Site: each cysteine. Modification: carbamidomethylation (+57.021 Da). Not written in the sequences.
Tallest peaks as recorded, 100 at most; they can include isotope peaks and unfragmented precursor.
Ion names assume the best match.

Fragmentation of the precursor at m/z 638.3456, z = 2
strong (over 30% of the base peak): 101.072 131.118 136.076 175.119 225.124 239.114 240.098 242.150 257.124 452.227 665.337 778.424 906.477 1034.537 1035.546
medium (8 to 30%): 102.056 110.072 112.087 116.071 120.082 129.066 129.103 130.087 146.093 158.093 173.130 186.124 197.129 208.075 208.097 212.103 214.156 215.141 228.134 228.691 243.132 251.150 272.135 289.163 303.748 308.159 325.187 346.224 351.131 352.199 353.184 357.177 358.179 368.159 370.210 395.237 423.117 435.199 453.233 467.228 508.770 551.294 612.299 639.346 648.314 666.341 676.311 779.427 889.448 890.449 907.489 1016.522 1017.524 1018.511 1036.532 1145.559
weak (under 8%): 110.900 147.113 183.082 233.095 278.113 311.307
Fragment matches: b_2 (242.150) | y_1 (175.119) | y_8 (1034.537) | y_5 (665.337) | y_6 (778.424) | y_3 (452.227) | y_7 (906.477) | b_2-NH3 (225.124) | immonium Y (136.076) | y_8 M+1 (1035.546) | int QQ (257.124) | immonium Q (101.072) | y_4 (551.294) | y_3-NH3 (435.199) | int LN (228.134) | y_6 M+1 (779.427) | y_2 (289.163) | y_8-NH3 (1017.524) | y_2-NH3 (272.135) | y_9-NH3 (1145.559) | immonium R-NH3 (112.087) | y_5-NH3 (648.314) | b_3-NH3 (353.184) | y_5 M+1 (666.341) | y_7-NH3 (889.448) | y_7-NH3 M+1 (890.449) | a_2 (214.156) | b_3 (370.210) | b_3-H2O (352.199) | y_1-NH3 (158.093) | y_3 M+1 (453.233) | int YN (278.113)
First choice: LQQQLNVYNR (prob. 99%)
Mods: none
Explained intensity: 57%
Backbone bonds with an ion: 8 of 9
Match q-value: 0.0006
Source protein: Terribly reduced optic lobes, isoform BD (trol, A0ACD4DAU3)
Location: 312-321
Organism: Drosophila melanogaster
Order not shown by the fragments: L1-Q2

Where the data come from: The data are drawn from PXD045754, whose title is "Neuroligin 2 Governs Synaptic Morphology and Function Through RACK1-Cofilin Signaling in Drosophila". Source organism: Drosophila melanogaster. The sample: extract: affinity pull-down. Protease for the digest: trypsin. Instrument: Q Exactive, HCD.